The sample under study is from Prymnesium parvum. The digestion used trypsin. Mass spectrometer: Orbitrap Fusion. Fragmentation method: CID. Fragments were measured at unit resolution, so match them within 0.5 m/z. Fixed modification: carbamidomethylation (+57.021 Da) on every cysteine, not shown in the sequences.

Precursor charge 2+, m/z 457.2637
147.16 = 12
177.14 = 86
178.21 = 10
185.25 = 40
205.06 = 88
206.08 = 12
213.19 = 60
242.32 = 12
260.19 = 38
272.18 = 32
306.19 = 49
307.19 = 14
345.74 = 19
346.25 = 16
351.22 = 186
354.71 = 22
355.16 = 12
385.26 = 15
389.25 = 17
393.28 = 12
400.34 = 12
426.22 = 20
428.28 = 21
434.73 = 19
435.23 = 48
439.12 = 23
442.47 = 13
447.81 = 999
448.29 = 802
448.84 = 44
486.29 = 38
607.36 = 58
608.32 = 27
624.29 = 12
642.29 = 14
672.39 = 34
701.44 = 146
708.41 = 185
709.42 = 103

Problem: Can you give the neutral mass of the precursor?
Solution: It is 912.513 Da, since (m/z − 1.00728) × 2 gives that value.

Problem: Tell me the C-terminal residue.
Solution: Arginine [R].

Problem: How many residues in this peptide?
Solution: 8 residues long.

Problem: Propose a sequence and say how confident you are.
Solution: {"AGLWTIPR": "98%"}

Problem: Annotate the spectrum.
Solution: y2 = 272.18 | b4 = 428.28 | prec-H2O++ = 447.81 | y4 = 486.29 | y5 = 672.39

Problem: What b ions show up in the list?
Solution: b4.

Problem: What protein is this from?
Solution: Glycosyltransferase family 92 protein (AB1Y20_001651, A0AB34KBH3), residues 620 to 627.

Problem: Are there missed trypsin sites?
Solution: None present.